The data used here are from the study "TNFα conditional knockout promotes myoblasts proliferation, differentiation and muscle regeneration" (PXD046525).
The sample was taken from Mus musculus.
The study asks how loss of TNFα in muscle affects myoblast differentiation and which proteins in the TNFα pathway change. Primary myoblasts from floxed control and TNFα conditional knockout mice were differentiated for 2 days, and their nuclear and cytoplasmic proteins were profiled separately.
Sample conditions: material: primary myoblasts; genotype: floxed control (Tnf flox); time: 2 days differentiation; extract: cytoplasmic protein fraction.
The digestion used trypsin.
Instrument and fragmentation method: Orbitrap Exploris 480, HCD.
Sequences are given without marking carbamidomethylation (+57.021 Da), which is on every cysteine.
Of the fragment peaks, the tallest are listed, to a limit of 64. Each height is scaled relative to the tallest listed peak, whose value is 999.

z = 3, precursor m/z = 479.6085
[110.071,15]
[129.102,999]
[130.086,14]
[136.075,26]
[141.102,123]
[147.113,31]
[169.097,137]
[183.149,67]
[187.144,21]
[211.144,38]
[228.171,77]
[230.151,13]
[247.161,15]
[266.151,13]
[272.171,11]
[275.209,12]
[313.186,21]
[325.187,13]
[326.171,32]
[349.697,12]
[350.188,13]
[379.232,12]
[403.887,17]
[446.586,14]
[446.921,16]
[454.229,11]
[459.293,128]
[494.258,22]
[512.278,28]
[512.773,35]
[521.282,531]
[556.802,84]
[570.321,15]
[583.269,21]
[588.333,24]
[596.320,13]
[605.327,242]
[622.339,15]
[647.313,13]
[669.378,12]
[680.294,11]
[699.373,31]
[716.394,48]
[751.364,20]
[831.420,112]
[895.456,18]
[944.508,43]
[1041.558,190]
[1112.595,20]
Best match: VKPAPIDQEPSKK
Confidence: secure, 99%
Modified residues: none
Chemical formula: C64H109N17O20
Error: +0.1 ppm
Bonds covered: 11 of 12
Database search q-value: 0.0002
Protein: Serine--tRNA ligase, cytoplasmic (Sars1, P26638)
Location: 471-483
Observed mass: 1435.804 Da
Termini: one end was not made by the enzyme
Stretches of unproven order: P10-S11
Identified fragments: 129.102 -> y1-H2O+, 130.086 -> y1-NH3+, 141.102 -> internal-PA-CO, 147.113 -> y1+, 169.097 -> internal-PA, 211.144 -> b2-NH3+, 228.171 -> b2+, 230.151 -> y4++, 247.161 -> b5++, 266.151 -> internal-PAP, 275.209 -> y2+, 313.186 -> internal-PSK, 326.171 -> internal-PID, 349.697 -> y6-H2O++, 350.188 -> y6-NH3++, 379.232 -> b4-NH3+, 403.887 -> y11+++, 446.586 -> y12+++, 446.921 -> y12+++ isotope, 454.229 -> internal-PIDQ, 459.293 -> y4+, 494.258 -> internal-PAPID, 512.278 -> y9-H2O++, 512.773 -> y9-NH3++, 521.282 -> y9++, 556.802 -> y10++, 570.321 -> y5-H2O+, 583.269 -> internal-PIDQE, 588.333 -> y5+, 596.320 -> y11-H2O++, 605.327 -> y11++, 669.378 -> y12++, 699.373 -> y6-NH3+, 716.394 -> y6+, 831.420 -> y7+, 944.508 -> y8+, 1041.558 -> y9+, 1112.595 -> y10+